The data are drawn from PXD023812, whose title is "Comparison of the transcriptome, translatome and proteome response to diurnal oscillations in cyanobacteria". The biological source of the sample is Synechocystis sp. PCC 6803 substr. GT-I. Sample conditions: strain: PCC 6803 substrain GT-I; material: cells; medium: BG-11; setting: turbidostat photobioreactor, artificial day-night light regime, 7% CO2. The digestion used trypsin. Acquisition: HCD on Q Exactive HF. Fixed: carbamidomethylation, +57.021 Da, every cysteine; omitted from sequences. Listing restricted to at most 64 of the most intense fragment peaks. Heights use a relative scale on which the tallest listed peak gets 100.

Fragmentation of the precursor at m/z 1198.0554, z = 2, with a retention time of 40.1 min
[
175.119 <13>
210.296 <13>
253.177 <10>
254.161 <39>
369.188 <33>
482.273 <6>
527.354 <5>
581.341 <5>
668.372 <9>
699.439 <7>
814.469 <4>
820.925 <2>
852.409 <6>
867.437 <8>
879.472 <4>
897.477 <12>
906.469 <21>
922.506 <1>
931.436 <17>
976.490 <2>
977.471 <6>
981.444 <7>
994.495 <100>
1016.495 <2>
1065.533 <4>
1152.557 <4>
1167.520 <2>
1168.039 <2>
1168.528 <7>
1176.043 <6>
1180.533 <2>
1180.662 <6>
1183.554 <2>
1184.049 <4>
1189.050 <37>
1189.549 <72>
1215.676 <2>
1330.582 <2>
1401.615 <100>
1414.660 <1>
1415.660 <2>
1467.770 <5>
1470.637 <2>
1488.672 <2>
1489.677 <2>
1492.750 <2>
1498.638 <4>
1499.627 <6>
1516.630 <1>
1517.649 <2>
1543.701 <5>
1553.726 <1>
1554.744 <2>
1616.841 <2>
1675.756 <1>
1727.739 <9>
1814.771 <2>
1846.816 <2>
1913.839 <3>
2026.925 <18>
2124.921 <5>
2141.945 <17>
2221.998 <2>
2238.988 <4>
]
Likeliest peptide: RPDIVSPGGN[Deamidated]AYGEEMTATCLR, high
Elemental formula: C99H159N29O36S2
Backbone bonds with an ion: 14 of 21
Protein match: Allophycocyanin alpha chain (apcA, Q01951)
Protein positions: 62-83
Taxon: Synechocystis sp.
Precursor neutral mass: 2394.096 Da
Order not shown by the fragments: P7-G9, G13-E14, M16-A18, T19-L21
Fragment annotation:
175.12	y1
254.16	b2
369.19	b3
482.27	b4
581.34	b5
668.37	b6
852.41	y7
879.47	b9
976.49	b10-H2O
977.47	b10-NH3
981.44	y8
994.50	b10
1065.53	b11
1167.52	y10
1189.05	prec-H2O++
1189.55	prec-NH3++
1330.58	y11
1401.62	y12
1414.66	b14
1415.66	b14 M+1
1498.64	y13-H2O
1499.63	y13-NH3
1516.63	y13
1543.70	b15
1727.74	y16
1814.77	y17
1846.82	b18
1913.84	y18
2026.93	y19
2124.92	y20-NH3
2141.95	y20
2238.99	y21